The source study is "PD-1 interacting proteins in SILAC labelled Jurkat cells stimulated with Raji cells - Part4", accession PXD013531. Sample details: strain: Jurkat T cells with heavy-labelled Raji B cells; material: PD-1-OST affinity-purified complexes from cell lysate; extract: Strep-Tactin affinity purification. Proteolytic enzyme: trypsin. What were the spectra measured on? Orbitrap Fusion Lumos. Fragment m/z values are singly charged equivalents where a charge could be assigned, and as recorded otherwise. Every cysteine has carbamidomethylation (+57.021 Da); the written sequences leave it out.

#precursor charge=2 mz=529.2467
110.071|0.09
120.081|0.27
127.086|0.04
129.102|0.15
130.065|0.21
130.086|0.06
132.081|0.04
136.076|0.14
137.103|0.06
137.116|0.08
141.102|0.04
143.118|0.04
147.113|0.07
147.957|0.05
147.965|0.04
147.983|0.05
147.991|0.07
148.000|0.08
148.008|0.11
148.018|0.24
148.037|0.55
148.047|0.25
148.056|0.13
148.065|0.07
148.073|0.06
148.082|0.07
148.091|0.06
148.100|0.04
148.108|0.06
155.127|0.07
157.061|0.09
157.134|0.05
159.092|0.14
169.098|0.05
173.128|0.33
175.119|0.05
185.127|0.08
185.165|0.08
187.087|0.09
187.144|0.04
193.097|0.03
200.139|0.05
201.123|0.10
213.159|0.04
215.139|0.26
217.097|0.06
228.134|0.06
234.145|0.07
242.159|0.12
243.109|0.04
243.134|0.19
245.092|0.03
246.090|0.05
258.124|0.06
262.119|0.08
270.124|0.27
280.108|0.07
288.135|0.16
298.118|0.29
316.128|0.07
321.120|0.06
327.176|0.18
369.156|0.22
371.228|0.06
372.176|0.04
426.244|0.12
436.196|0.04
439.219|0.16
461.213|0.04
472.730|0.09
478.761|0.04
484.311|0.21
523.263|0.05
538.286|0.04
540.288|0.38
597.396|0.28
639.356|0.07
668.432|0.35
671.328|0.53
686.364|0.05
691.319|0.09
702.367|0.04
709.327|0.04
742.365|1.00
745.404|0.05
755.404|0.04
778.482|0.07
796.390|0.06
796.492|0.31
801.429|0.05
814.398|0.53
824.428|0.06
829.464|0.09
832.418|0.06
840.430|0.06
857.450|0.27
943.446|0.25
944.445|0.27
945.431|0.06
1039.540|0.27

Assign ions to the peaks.
155.127: y_1 | 327.176: y_3 | 426.244: y_4 | 540.288: y_5 | 671.328: y_6 | 742.365: y_7 | 316.128: b_2 | 137.116: y_1-H2O | 523.263: y_5-NH3 | 298.118: b_2-H2O | 369.156: b_3-H2O | 288.135: a_2 | 159.092: imm. W

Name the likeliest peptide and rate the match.
EWAMNVGDK(+8)
Conf.: 99%

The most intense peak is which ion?
Peak at m/z 742.365, assigned y_7: the last 7 residues (AMNVGDK), charge 1+.

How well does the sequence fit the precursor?
We calculate m/z 529.2468, so the error is -0.1 ppm.

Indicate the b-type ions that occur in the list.
b2.

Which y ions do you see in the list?
y1, y3, y4, y5, y6 and y7.